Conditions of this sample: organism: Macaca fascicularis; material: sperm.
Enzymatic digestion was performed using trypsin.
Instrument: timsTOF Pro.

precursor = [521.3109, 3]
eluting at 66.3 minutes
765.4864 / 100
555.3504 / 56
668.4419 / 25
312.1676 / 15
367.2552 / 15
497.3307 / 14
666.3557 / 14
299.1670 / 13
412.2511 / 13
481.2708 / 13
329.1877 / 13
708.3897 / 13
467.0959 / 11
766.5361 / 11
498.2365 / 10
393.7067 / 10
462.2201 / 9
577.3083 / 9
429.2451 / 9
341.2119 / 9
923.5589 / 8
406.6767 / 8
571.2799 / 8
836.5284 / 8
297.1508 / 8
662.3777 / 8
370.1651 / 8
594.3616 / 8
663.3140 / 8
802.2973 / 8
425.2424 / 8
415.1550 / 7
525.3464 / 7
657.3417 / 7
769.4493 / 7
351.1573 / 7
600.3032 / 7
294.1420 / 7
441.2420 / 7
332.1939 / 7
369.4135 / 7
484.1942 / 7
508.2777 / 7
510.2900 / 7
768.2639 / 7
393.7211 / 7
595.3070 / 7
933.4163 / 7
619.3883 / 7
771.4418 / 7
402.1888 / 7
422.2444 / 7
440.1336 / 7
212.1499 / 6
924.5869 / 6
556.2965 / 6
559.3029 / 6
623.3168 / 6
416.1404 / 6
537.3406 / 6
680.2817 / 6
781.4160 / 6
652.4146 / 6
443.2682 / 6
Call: LQGLLNSAPLLLPGR [near certain, 99%]
Formula: C71H124N20O19
Theoretical neutral mass: 1560.9352 Da
Explained intensity: 44%
Ion assignments:
765.4864 / 100 <y7+>
555.3504 / 56 <y5+>
668.4419 / 25 <y6+>
312.1676 / 15 <y3-NH3+>
367.2552 / 15 <unknown>
497.3307 / 14 <unknown>
666.3557 / 14 <unknown>
299.1670 / 13 <b3+>
412.2511 / 13 <b4+>
481.2708 / 13 <unknown>
329.1877 / 13 <y3+>
708.3897 / 13 <b7-H2O+>
467.0959 / 11 <unknown>
766.5361 / 11 <unknown>
498.2365 / 10 <unknown>
393.7067 / 10 <unknown>
462.2201 / 9 <unknown>
577.3083 / 9 <unknown>
429.2451 / 9 <unknown>
341.2119 / 9 <LLN internal>
923.5589 / 8 <y9+>
406.6767 / 8 <unknown>
571.2799 / 8 <unknown>
836.5284 / 8 <y8+>
297.1508 / 8 <unknown>
662.3777 / 8 <unknown>
370.1651 / 8 <NSAP internal>
594.3616 / 8 <unknown>
663.3140 / 8 <unknown>
802.2973 / 8 <unknown>
425.2424 / 8 <y4-NH3+>
415.1550 / 7 <unknown>
525.3464 / 7 <b5+>
657.3417 / 7 <unknown>
769.4493 / 7 <unknown>
351.1573 / 7 <unknown>
600.3032 / 7 <unknown>
294.1420 / 7 <unknown>
441.2420 / 7 <unknown>
332.1939 / 7 <unknown>
369.4135 / 7 <unknown>
484.1942 / 7 <unknown>
508.2777 / 7 <unknown>
510.2900 / 7 <y10-H2O++>
768.2639 / 7 <unknown>
393.7211 / 7 <unknown>
595.3070 / 7 <unknown>
933.4163 / 7 <unknown>
619.3883 / 7 <unknown>
771.4418 / 7 <unknown>
402.1888 / 7 <unknown>
422.2444 / 7 <unknown>
440.1336 / 7 <unknown>
212.1499 / 6 <unknown>
924.5869 / 6 <unknown>
556.2965 / 6 <unknown>
559.3029 / 6 <unknown>
623.3168 / 6 <unknown>
416.1404 / 6 <unknown>
537.3406 / 6 <unknown>
680.2817 / 6 <unknown>
781.4160 / 6 <unknown>
652.4146 / 6 <unknown>
443.2682 / 6 <unknown>